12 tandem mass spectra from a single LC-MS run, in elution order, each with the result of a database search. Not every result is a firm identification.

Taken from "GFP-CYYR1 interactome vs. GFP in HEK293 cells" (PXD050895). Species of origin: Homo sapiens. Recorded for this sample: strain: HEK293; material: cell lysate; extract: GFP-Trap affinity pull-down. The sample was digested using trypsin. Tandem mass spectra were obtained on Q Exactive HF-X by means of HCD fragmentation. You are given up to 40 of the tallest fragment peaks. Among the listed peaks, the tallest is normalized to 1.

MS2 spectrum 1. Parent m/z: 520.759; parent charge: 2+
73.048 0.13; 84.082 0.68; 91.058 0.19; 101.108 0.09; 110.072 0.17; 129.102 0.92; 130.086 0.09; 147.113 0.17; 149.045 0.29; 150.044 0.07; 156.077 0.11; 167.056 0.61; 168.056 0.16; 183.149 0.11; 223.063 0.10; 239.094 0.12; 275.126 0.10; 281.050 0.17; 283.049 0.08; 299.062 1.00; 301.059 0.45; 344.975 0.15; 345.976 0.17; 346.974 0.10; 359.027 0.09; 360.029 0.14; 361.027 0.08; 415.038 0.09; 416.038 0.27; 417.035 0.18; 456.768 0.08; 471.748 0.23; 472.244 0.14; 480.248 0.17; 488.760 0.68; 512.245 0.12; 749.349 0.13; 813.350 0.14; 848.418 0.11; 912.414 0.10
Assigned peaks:
147.113 y1 +K
813.350 y6
912.414 y7 +V
472.244 b4
129.102 y1-18
130.086 y1-17
749.349 y6-64
848.418 y7-64
101.108 a1
488.760 parent-64^2
512.245 parent-17^2
84.082 imm(K-17)
Likeliest peptide: KVEDM(ox)M(ox)KK [90%]
Modified residues: oxidation on M5 and oxidation on M6
Theoretical neutral mass: 1039.5042 Da

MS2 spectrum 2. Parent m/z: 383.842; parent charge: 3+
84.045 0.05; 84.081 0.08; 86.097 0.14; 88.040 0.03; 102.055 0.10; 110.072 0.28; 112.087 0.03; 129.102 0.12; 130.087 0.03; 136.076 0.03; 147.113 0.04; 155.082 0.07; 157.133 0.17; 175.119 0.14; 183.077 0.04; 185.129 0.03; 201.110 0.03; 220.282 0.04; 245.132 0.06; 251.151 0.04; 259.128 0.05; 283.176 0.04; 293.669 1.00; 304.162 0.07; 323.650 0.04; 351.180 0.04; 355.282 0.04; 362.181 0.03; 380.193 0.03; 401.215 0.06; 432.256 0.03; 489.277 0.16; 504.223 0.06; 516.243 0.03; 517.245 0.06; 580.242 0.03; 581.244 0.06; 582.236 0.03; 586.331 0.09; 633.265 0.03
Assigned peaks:
175.119 y1 +R
304.162 y2 +E
401.215 y3 +P
201.110 y3^2
504.223 y4 +C
633.265 y5 +E
251.151 b2 +HL
380.193 b3 +E
259.128 b4^2 +H
323.650 b5^2 +E
362.181 b3-18
84.045 imm(E-18)
86.097 imm(L/I)
102.055 imm(E)
110.072 imm(H)
112.087 imm(R-17)
Likeliest peptide: HLEHECPER [99%]
Modified residues: none
Theoretical neutral mass: 1148.5033 Da

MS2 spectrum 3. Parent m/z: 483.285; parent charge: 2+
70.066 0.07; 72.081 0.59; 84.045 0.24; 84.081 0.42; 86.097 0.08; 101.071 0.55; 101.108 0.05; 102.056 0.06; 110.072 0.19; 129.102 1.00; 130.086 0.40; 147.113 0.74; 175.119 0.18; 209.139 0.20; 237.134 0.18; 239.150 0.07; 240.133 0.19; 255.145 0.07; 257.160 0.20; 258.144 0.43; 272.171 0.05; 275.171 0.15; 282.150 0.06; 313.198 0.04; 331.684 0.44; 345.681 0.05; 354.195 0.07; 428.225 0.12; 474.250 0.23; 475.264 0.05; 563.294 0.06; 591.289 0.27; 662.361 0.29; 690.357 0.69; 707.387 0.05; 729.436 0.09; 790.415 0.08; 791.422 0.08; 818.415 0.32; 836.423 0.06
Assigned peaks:
175.119 y1 +R
729.436 y6
237.134 b2 +HV
209.139 a2
72.081 imm(V)
84.045 imm(E-18)
86.097 imm(L/I)
102.056 imm(E)
110.072 imm(H)
Likeliest peptide: HVVGEIRR [90%]
Modified residues: none
Theoretical neutral mass: 964.5566 Da
Probable second peptide in the scan: VGRDYVQK [z=2] - y1 147.113, y2 275.171, b3 313.198, b4 428.225, b5 591.289, b6 690.357, b7 818.415

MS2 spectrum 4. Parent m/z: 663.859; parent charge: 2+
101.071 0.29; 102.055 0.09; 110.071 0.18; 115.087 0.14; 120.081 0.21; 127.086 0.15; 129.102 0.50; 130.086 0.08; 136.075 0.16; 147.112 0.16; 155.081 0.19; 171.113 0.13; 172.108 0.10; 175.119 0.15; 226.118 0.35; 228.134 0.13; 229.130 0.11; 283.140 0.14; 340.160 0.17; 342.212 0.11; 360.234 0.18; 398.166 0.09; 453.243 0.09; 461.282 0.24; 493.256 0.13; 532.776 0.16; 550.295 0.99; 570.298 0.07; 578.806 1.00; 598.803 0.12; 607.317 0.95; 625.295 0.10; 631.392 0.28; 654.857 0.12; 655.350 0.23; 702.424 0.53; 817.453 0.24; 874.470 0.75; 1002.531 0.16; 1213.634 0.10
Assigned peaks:
175.119 y1 +R
631.392 y6
702.424 y7 +A
625.295 b6
102.055 a1
654.857 parent-18^2
655.350 parent-17^2
110.071 imm(H)
Likeliest peptide: EHASSLASAGLKR [55%]; or anything else [45%]

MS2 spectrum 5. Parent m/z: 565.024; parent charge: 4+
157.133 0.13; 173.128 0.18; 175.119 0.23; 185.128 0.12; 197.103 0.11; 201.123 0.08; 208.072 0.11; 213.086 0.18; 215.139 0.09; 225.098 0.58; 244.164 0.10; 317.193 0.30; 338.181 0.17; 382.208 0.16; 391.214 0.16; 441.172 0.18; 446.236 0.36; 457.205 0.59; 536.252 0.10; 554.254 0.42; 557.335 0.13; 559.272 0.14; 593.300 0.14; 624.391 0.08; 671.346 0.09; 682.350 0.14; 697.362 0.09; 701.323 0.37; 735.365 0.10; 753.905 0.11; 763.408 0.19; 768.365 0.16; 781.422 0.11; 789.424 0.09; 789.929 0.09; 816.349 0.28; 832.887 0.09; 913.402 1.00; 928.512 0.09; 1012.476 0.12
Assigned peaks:
175.119 y1 +R
317.193 y3 +AA
446.236 y4 +E
593.300 y5 +F
768.365 b13^2
832.887 b14^2 +E
682.350 b6-18
215.139 a2
Likeliest peptide: LESVRDKFQETSDEFEAAR [90%]
Modified residues: none
Theoretical neutral mass: 2256.0659 Da

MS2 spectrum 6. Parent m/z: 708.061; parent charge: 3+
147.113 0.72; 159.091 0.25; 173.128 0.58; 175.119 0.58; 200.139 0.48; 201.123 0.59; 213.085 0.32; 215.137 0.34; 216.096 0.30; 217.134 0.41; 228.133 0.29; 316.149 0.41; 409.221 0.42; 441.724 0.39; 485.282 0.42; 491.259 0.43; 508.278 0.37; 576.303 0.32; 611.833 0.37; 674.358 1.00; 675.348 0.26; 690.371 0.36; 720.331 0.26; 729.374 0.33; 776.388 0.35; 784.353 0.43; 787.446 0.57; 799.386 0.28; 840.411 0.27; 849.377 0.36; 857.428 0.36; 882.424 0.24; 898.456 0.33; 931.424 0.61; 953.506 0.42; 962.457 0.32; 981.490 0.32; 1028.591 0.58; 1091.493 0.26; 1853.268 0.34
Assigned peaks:
175.119 y1 +R
674.358 y6
787.446 y7 +I
1028.591 y10 +GAL
216.096 b2 +SQ
441.724 b8^2
491.259 b9^2 +V
576.303 b11^2 +IG
611.833 b12^2 +A
Likeliest peptide: SQEGRPVQVIGALIGKQEGR [90%]
Modified residues: none
Theoretical neutral mass: 2121.1654 Da

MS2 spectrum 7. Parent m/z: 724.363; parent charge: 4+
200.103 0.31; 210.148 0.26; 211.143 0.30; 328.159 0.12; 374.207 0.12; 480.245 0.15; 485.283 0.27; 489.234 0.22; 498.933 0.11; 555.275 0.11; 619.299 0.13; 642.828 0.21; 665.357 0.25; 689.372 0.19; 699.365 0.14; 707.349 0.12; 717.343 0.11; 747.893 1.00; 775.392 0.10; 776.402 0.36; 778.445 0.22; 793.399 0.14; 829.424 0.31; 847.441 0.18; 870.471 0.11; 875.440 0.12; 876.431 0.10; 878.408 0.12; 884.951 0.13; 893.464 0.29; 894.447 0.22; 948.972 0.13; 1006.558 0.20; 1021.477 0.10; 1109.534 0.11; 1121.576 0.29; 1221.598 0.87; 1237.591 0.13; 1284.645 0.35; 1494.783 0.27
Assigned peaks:
480.245 y4
665.357 y6 +GK
778.445 y7 +L
893.464 y8 +D
1006.558 y9 +L
1121.576 y10 +D
1284.645 y11 +Y
642.828 y11^2
699.365 y12^2 +L
1494.783 y13 +P
747.893 y13^2
498.933 y13^3
829.424 y14^2 +Y
200.103 b2 +AQ
328.159 b3 +Q
793.399 b7
894.447 b8 +T
1109.534 b10 +SQ
555.275 b10^2
1237.591 b11 +Q
619.299 b11^2
884.951 y15-17^2
948.972 y16-17^2
775.392 b7-18
876.431 b8-18
211.143 int(PL)
374.207 int(YPL)
489.234 int(PLYD)
717.343 int(PLYDLD)
Likeliest peptide: AQQIHSQTSQQYPLYDLDLGKFGEK [99%]
Modified residues: none
Theoretical neutral mass: 2893.4246 Da

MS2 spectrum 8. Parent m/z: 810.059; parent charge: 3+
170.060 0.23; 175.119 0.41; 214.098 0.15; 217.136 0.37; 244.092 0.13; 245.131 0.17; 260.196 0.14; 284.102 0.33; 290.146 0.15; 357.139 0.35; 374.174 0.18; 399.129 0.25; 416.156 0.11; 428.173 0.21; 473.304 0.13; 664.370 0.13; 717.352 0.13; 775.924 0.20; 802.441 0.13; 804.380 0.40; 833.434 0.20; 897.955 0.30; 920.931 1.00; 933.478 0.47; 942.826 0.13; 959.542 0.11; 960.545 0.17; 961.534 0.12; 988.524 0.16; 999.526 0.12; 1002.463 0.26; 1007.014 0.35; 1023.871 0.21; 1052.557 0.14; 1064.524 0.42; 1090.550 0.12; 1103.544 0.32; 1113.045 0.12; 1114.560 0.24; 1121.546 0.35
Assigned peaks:
175.119 y1 +R
290.146 y2 +D
717.352 y6
775.924 y13^2
833.434 y14^2 +D
897.955 y15^2 +E
933.478 y16^2 +A
1007.014 y17^2 +F
1064.524 y18^2 +D
1121.546 y19^2 +N
416.156 b3 +WND
284.102 b2-17
399.129 b3-17
804.380 parent-17^3
Likeliest peptide: WNDFAEDSLRVIQHNALEDR [99%]
Modified residues: none
Theoretical neutral mass: 2427.1567 Da

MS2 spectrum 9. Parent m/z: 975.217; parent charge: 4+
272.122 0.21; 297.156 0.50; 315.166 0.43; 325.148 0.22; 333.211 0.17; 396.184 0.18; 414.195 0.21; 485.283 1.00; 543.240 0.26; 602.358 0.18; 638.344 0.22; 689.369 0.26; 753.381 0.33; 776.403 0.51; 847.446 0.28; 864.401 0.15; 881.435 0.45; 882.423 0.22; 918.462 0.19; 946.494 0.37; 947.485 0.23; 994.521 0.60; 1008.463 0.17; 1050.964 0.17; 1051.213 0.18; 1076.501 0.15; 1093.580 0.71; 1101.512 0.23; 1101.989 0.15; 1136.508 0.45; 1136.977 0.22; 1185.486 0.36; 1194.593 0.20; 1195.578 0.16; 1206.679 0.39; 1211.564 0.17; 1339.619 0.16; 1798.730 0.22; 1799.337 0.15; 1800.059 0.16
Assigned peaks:
333.211 y3 +SVK
638.344 y6 +TGF
753.381 y7 +D
881.435 y8 +Q
994.521 y9 +I
1093.580 y10 +V
1206.679 y11 +I
272.122 b3 +EAA
414.195 b5 +AA
543.240 b6 +E
864.401 y8-17
325.148 b4-18
396.184 b5-18
Likeliest peptide: EAAAAEPPRENGLDEAGPGDETTGQEVIVIQDTGFSVK [90%]
Modified residues: none
Theoretical neutral mass: 3896.8552 Da

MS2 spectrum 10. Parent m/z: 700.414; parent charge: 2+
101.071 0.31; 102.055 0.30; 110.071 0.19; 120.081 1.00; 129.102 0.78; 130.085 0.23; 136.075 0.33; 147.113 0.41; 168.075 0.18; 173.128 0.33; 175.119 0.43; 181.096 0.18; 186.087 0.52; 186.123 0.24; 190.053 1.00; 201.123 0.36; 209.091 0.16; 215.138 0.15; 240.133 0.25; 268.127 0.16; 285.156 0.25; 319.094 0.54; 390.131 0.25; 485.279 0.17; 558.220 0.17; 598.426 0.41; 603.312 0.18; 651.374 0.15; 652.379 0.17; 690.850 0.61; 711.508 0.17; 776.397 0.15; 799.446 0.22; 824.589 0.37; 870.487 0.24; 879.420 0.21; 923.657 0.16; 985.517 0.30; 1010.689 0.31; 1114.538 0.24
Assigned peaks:
147.113 y1 +K
598.426 y5
711.508 y6 +L
824.589 y7 +I
923.657 y8 +V
1010.689 y9 +S
190.053 b1 +(ac)-M(ox)
319.094 b2 +E
390.131 b3 +A
129.102 y1-18
130.085 y1-17
558.220 b5-18
102.055 imm(E)
Likeliest peptide: (ac)-M(ox)EASVILPILKK [99%]
Modified residues: acetylation on the N-terminus and oxidation on M1
Theoretical neutral mass: 1398.8156 Da

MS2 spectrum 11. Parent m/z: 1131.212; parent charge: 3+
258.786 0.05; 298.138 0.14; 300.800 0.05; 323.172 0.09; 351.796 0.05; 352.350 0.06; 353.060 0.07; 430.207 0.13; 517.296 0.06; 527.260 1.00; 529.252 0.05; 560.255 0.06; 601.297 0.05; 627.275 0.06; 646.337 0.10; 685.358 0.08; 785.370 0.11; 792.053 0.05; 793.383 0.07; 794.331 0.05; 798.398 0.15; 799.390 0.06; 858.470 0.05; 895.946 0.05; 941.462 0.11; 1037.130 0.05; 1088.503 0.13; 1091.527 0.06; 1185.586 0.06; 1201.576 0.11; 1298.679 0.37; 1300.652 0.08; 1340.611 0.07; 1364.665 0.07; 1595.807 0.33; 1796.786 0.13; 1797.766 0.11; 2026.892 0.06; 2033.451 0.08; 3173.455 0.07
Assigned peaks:
517.296 y4
646.337 y5 +E
1298.679 y11
685.358 y12^2 +A
1595.807 y14 +PE
798.398 y14^2
785.370 b7
941.462 b9 +GV
1088.503 b10 +M(ox)
1201.576 b11 +I
601.297 b11^2
1796.786 b16
298.138 int(PEA)
Likeliest peptide: AERDELAGVM(ox)IFSTMEPEAPDLDLVEIEQK [90%]
Modified residues: oxidation on M10
Theoretical neutral mass: 3390.6211 Da

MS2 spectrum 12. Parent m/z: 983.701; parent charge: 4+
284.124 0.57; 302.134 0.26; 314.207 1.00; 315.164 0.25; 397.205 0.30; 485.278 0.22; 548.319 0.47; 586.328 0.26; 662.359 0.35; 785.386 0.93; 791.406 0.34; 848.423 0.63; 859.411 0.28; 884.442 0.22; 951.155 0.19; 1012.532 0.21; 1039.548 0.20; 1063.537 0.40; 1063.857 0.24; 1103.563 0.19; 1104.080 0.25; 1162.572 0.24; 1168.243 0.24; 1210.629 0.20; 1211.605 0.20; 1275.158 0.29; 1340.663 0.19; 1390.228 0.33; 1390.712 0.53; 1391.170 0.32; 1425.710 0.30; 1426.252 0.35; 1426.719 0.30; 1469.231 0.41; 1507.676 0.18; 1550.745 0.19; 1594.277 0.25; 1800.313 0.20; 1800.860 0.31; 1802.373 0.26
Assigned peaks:
548.319 y4
662.359 y5 +N
791.406 y6 +E
848.423 y7 +G
302.134 b3 +(ac)-ATS
284.124 b3-18
397.205 b4-18
Likeliest peptide: (ac)-ATSLGSNTYNRQNWEDADFPILCQTCLGENPYIR [60%]; or anything else [40%]